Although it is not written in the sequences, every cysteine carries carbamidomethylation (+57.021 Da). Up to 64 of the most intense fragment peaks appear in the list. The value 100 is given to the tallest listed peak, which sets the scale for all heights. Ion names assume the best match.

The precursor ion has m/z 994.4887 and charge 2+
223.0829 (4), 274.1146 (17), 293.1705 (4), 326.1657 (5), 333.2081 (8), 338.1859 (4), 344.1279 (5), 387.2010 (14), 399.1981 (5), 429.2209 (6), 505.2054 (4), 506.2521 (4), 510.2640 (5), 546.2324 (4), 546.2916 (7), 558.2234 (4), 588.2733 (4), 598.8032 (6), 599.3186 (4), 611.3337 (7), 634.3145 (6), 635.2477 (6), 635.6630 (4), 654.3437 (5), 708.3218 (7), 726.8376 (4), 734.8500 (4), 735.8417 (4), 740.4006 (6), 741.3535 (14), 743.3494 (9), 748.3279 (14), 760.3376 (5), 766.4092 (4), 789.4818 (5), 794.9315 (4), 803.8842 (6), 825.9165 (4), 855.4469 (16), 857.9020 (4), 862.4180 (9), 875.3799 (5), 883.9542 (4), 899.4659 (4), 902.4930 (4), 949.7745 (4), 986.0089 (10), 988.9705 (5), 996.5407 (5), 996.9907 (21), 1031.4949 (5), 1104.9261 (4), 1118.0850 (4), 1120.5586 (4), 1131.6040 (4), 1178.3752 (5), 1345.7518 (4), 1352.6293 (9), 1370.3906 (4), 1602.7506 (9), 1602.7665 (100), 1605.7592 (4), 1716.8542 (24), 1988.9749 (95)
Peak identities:
ion	m/z
y3 +SVK	333.21
y6 +MNY	741.35
b2 +SW	274.11
b3 +L	387.20
b7	743.35
Proposed peptide: SWLPMGADYIIMNYSVK
Chance of being right: 90%
Competing matches: -
Intensity explained: 10% | Bond coverage: 5 of 16 | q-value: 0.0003 | Order not fixed by the main ion series: S1-W2, P4-A7, D8-I11, M12-Y14, S15-K17

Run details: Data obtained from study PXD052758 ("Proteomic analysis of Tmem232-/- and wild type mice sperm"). Sample species: Mus musculus. Recorded for this sample: material: sperm from caudal epididymis; time: 8 weeks old; multiplexed genotypes: Tmem232 knockout and wild type. Digested with trypsin. Measurements were performed with timsTOF Pro as the instrument. Processing: isotope clusters collapsed and converted to charge 1; other peaks left as measured.